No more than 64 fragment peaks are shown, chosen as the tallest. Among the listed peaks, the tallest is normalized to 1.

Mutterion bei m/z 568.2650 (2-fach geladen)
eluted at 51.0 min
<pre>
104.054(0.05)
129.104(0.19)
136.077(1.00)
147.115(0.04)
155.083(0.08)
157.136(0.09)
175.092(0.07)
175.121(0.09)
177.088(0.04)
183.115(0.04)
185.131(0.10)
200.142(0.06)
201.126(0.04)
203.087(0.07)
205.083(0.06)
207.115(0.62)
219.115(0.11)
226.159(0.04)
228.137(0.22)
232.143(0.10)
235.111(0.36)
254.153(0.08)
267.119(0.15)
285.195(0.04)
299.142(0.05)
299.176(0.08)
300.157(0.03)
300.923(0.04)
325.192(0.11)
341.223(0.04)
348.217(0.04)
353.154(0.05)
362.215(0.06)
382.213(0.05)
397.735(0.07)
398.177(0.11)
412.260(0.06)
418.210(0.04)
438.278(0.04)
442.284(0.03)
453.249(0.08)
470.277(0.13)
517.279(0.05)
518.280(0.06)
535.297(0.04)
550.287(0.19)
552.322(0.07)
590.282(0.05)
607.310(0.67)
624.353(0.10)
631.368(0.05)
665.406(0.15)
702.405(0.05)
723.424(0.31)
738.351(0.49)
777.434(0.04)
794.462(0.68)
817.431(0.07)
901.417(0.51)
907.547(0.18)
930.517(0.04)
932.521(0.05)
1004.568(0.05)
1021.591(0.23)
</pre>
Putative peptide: AYYMGPMFR
P(correct): 99%
Also possible: n/a
PTMs: none; Error: +14.4 ppm; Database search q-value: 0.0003; From protein: Histidine--tRNA ligase (hisS, A0ABS7V4L8); Protein's organism: Leuconostoc gelidum; Precursor neutral mass: 1134.515 Da; Stretches of unproven order: A1-Y2, P6-F8
Fragment annotation: 104.054 immonium M, 136.077 immonium Y, 155.083 int GP, 175.121 y1, 207.115 a2, 235.111 b2, 398.177 b3, 550.287 y4, 590.282 y5-NH3, 607.310 y5, 738.351 y6, 901.417 y7

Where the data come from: Sample details: material: bacterial cells; medium: meat simulation medium; time: exponential growth phase. Protein cleavage by trypsin. Instrument = Q Exactive HF-X; fragmentation = HCD.